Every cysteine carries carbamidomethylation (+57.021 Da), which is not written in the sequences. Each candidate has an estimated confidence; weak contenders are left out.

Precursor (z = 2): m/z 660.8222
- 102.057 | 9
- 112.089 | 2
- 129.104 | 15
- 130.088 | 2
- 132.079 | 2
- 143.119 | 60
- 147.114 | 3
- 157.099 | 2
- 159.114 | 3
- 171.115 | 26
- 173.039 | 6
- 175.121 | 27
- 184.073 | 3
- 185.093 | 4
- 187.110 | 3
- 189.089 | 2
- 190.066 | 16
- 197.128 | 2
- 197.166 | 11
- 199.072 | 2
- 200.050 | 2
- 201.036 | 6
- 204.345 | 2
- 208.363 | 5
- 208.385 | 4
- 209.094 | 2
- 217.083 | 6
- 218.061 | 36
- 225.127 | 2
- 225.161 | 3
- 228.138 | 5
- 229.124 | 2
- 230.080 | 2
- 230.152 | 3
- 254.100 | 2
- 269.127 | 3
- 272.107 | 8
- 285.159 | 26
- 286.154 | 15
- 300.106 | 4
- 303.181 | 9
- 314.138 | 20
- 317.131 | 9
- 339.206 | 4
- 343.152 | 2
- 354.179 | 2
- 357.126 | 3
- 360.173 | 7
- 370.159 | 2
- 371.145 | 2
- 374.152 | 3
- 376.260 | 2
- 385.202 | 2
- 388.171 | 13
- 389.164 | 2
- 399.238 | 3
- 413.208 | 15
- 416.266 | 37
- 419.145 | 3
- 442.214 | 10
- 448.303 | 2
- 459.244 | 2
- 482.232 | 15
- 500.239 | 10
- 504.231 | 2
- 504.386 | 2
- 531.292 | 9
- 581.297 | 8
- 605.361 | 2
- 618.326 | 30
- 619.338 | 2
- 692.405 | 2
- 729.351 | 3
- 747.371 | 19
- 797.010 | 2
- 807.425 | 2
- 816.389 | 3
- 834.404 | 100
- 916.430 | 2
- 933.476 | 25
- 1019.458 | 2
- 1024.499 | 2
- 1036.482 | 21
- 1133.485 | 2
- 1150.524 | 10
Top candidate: LNCVSESDIQR, probability 99%
PTMs: only the fixed ones
Calculated mass: 1319.6140 Da
Precursor mass error: +12.0 ppm
Bonds covered: 9 of 10
Stretches of unproven order: L1-N2
Assigned peaks: 175.121: y1, 303.181: y2, 416.266: y3, 531.292: y4, 618.326: y5, 747.371: y6, 834.404: y7, 933.476: y8, 228.138: b2, 388.171: b3, 286.154: y2-NH3, 399.238: y3-NH3, 816.389: y7-H2O, 370.159: b3-H2O, 371.145: b3-NH3, 360.173: a3, 159.114: internal VS-CO, 187.110: internal VS, 189.089: internal SE-CO, 199.072: internal SE-H2O, 217.083: internal SE, 229.124: internal DI, 374.152: internal NCV, 419.145: internal SESD, 102.057: imm(E), 112.089: imm(R-NH3), 619.338: y5 isotope

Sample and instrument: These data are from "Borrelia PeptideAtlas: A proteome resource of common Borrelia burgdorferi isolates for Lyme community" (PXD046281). Biological source: Borreliella burgdorferi. Conditions of this sample: strain: B31; time: stationary phase; method: Q Exactive.